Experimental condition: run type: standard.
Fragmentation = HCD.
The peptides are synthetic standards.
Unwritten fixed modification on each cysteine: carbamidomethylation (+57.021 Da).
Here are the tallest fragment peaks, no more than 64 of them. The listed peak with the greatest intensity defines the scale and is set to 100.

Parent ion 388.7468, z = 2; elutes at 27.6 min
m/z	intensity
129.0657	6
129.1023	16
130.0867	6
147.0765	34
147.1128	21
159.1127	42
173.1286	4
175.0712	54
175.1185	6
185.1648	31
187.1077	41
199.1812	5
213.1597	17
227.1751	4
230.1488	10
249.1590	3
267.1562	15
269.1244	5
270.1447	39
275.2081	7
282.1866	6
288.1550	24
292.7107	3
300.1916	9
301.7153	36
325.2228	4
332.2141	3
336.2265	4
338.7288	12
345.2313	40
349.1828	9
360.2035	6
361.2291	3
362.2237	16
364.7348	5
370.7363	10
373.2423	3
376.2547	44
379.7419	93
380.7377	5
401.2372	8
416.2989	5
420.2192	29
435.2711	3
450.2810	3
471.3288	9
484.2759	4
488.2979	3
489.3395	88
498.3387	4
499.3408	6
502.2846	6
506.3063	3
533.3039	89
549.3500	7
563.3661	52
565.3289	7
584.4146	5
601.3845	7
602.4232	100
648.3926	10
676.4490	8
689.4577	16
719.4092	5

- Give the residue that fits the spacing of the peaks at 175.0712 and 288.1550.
  The two peaks differ by 113.0838; this matches leucine or isoleucine (L/I), residue mass 113.0841.

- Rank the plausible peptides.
  SSLLTKK
Est. probability: 0.99

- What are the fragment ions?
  [(147.1128, "y1"), (275.2081, "y2"), (376.2547, "y3"), (489.3395, "y4"), (602.4232, "y5"), (301.7153, "y5^2+"), (689.4577, "y6"), (345.2313, "y6^2+"), (175.0712, "b2"), (288.1550, "b3"), (401.2372, "b4"), (502.2846, "b5"), (129.1023, "y1-H2O"), (130.0867, "y1-NH3"), (471.3288, "y4-H2O"), (584.4146, "y5-H2O"), (292.7107, "y5-H2O^2+"), (336.2265, "y6-H2O^2+"), (270.1447, "b3-H2O"), (484.2759, "b5-H2O"), (147.0765, "a2"), (373.2423, "a4"), (379.7419, "parent-H2O^2+"), (199.1812, "internal LL-CO"), (227.1751, "internal LL"), (230.1488, "internal TK")]